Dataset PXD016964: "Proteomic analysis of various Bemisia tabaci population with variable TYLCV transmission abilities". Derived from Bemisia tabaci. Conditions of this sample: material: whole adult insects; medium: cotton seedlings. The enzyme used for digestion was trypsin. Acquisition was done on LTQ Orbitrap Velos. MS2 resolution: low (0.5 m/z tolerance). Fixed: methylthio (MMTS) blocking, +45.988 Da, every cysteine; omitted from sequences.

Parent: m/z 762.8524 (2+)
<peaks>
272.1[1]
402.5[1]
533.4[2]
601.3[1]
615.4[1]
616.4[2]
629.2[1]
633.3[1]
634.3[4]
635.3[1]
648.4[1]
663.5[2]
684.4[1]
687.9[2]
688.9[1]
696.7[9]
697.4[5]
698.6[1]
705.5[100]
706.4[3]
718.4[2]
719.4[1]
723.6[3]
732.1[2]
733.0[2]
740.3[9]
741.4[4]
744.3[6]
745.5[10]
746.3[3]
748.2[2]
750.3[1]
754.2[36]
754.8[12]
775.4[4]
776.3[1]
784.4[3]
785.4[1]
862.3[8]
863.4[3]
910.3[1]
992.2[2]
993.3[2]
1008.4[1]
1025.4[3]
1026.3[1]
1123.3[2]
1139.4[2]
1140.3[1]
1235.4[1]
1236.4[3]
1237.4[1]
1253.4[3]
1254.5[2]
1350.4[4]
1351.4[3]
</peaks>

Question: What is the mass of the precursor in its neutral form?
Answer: 1523.690 Da, from (m/z − 1.00728) × 2.

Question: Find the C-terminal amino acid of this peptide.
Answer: That is arginine (R).

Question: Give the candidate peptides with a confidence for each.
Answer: DRNNYSGGQMLNR 99%

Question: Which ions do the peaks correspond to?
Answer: y12-H2O^2 or y12-NH3^2 = 696.7, y12^2 = 705.5, y6 = 718.4, y6 isotope = 719.4, b6-H2O = 732.1, parent-H2O^2 = 754.2, y7 = 775.4, y7 isotope = 776.3, y8 = 862.3, y8 isotope = 863.4, b9 = 992.2, b9 isotope = 993.3, y9 = 1025.4, y9 isotope = 1026.3, b10 = 1123.3, y11 = 1253.4, y11 isotope = 1254.5, b12 = 1350.4, b12 isotope = 1351.4

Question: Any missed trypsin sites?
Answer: 1 missed: after R2.